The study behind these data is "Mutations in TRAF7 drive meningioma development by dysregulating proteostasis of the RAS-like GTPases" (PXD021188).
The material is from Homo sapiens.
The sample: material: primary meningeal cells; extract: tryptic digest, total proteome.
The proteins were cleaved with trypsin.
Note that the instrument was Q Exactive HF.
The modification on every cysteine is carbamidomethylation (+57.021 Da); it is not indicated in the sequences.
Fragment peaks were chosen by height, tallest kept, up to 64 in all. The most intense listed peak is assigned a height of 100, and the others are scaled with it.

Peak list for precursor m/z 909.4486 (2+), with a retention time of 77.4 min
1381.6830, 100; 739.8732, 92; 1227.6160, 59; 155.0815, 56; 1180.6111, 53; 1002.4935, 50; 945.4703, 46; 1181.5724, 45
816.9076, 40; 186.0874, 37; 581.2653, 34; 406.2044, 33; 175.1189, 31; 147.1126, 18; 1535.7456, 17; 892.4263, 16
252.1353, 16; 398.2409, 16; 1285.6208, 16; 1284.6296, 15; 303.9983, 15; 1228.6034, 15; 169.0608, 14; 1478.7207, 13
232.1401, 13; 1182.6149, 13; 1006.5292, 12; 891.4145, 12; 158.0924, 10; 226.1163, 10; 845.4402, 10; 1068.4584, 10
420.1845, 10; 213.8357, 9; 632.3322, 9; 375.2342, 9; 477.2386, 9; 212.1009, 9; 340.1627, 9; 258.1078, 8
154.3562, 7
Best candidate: GQPGPPGPQGPPGIGYEGR (prob. 0.99)
PTMs: none | Chemical formula: C80H120N24O25 | Theoretical neutral mass: 1816.8856 Da | Precursor mass error: -1.6 ppm | Explained intensity: 69% | Cleavages seen: 11 of 18 | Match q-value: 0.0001 | Source protein: Collagen alpha-1(XVIII) chain (COL18A1, P39060) | Residues: 1380-1398 | Precursor neutral mass: 1816.883 Da | Residues whose order the peaks leave open: G1-Q2, P8-Q9, P11-I14, G15-E17
Fragment annotation:
1381.6830, 100 "y14"; 739.8732, 92 "y15(2+)"; 1227.6160, 59 "y12"; 155.0815, 56 "int PG"; 1180.6111, 53 "?"; 1002.4935, 50 "y10"; 945.4703, 46 "y9"; 1181.5724, 45 "?"
816.9076, 40 "y17(2+)"; 186.0874, 37 "b2"; 581.2653, 34 "y5"; 406.2044, 33 "int PGPPG"; 175.1189, 31 "y1"; 147.1126, 18 "?"; 1535.7456, 17 "y16"; 892.4263, 16 "?"
252.1353, 16 "int PGP"; 398.2409, 16 "?"; 1285.6208, 16 "?"; 1284.6296, 15 "y13"; 303.9983, 15 "?"; 1228.6034, 15 "?"; 169.0608, 14 "b2-NH3"; 1478.7207, 13 "y15"
232.1401, 13 "y2"; 1182.6149, 13 "?"; 1006.5292, 12 "?"; 891.4145, 12 "?"; 158.0924, 10 "a2"; 226.1163, 10 "int QP"; 845.4402, 10 "?"; 1068.4584, 10 "?"
420.1845, 10 "b5-NH3"; 213.8357, 9 "?"; 632.3322, 9 "?"; 375.2342, 9 "?"; 477.2386, 9 "?"; 212.1009, 9 "?"; 340.1627, 9 "b4"; 258.1078, 8 "?"
154.3562, 7 "?"